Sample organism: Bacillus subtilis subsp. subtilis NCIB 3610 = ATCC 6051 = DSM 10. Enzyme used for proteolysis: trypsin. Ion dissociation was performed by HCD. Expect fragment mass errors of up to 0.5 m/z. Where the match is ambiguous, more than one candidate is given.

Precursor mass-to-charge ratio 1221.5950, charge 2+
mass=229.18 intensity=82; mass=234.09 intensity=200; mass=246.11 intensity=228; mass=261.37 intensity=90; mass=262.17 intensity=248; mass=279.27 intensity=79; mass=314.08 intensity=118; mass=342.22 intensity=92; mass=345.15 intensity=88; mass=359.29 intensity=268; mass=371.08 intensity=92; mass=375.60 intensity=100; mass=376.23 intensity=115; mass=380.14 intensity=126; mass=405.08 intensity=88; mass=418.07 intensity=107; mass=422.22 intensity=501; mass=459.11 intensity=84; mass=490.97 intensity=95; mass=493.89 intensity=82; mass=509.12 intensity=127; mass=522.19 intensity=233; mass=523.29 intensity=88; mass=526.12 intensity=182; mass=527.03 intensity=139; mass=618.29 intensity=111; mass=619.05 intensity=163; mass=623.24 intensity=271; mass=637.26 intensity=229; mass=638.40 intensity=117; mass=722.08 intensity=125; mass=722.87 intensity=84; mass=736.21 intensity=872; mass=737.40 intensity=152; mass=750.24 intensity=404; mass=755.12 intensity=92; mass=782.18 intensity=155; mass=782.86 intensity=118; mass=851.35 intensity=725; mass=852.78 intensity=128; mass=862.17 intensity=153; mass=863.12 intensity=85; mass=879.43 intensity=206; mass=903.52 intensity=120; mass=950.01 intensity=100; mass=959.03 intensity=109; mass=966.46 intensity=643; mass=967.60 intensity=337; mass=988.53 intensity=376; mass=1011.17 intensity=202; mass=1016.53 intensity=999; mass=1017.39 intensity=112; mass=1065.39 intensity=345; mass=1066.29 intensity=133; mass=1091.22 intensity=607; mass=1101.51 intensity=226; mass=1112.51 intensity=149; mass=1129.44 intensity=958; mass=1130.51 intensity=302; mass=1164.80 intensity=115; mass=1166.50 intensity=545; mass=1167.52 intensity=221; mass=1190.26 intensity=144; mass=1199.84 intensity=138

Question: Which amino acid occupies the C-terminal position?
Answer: Arginine (R)

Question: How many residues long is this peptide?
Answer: Residue count: 20.

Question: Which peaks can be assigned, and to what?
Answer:
ion	m/z
y2 +AR	246.11
y3 +L	359.29
y4 +Y	522.19
y5 +T	623.24
y6 +L	736.21
y7 +D	851.35
y8 +D	966.46
y9 +V	1065.39
y10 +T	1166.50
y15++	903.52
y17++ +SQ	1011.17
y18++ +C[+57.0215]	1091.22
y19++ +F	1164.80
b2 +NF	262.17
b3 +C[+57.0215]	422.22
b4 +S	509.12
b5 +Q	637.26
b6 +L	750.24
b7 +E	879.43
b8 +H	1016.53
b9 +I	1129.44
y3-NH3	342.22
b3-NH3	405.08
b4-H2O	490.97
b5-H2O	619.05
b7-NH3	862.17
b9-NH3	1112.51
a2	234.09
a9	1101.51
y4 13C	523.29
b5 13C	638.40
y6 13C	737.40
b7-NH3 13C	863.12
y8 13C	967.60
b8 13C	1017.39
y9 13C	1066.29
b9 13C	1130.51
y10 13C	1167.52

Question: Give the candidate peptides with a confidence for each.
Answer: NFC[+57.0215]SQLEHIFTVDDLTYLAR (confidence 99%)

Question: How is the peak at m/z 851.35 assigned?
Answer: The peak at m/z 851.35 is assigned to y7, which represents the last 7 residues (DLTYLAR), charge 1+.

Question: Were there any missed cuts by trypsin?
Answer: No.